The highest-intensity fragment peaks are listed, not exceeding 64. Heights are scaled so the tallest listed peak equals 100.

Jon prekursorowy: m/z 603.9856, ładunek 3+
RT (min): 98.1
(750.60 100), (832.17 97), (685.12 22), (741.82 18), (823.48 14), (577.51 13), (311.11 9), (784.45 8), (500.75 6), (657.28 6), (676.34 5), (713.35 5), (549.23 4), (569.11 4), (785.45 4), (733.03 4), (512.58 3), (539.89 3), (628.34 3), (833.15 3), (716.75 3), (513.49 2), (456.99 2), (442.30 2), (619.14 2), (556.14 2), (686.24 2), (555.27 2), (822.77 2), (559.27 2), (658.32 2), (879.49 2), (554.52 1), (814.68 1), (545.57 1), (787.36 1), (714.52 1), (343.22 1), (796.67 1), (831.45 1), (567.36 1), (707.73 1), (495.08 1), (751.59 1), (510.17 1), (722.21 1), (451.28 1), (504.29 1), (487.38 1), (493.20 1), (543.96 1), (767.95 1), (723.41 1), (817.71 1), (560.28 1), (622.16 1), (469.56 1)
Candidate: KGVSDLLAKIQTNMYE (very high, 99%)
Modified residues: none | Theoretical neutral mass: 1808.9342 Da | Bonds covered: 7 of 15 | Protein match: Putative proline--tRNA ligase C19C7.06 (prs1, O60155) | Location: 595-610 | Species: Schizosaccharomyces pombe | Stretches of unproven order: K1-L7, K9-Q11
Peak labels: [(311.11, "y2"), (442.30, "y3"), (556.14, "y4"), (657.28, "y5"), (549.23, "y9(2+)"), (713.35, "b7"), (784.45, "b8"), (577.51, "b11(2+)"), (685.12, "b13(2+)"), (750.60, "b14(2+)"), (832.17, "b15(2+)"), (741.82, "b14-H2O(2+) or b14-NH3(2+)"), (658.32, "y5 isotope"), (714.52, "b7 isotope")]

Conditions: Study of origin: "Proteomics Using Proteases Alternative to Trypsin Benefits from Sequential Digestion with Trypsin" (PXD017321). This one is from Schizosaccharomyces pombe OY26. Conditions of this sample: strain: oy26; material: whole cell lysate; extract: in-gel digest with GluC. enzyme=Glu-C. Instrument: LTQ Orbitrap Elite; fragmentation: CID. Fragments were measured at unit resolution, so match them within 0.5 m/z.